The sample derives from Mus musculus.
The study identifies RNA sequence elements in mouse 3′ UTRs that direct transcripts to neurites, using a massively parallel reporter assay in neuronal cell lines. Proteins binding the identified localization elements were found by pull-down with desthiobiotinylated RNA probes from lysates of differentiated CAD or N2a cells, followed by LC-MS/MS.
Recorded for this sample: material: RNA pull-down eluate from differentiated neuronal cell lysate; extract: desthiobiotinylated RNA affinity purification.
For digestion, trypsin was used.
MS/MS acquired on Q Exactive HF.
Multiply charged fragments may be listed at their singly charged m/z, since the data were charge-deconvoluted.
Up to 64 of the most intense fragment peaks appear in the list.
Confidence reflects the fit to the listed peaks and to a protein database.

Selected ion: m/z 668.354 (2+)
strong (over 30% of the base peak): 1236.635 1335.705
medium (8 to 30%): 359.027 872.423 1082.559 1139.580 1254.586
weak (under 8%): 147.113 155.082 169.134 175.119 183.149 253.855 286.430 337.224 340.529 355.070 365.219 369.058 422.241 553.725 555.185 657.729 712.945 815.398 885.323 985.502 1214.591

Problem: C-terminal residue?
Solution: R, arginine.

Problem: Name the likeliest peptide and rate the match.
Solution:
1. VPGPIGPNTGPSSR (99%)

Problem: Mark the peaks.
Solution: 175.119 y1, 815.398 y8, 872.423 y9, 985.502 y10, 1082.559 y11, 1139.580 y12, 1236.635 y13, 169.134 a2, 1335.705 p, 155.082 int. PG, 365.219 int. PGPI, 422.241 int. PGPIG

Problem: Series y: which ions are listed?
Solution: y1, y8, y9, y10, y11, y12 and y13.

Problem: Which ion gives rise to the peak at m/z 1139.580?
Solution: The peak at m/z 1139.580 is y12: the last 12 residues (GPIGPNTGPSSR), charge 1+.

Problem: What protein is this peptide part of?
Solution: Decreased expression in renal and prostate cancer protein (Derpc, P0CG14), residues 313 to 326.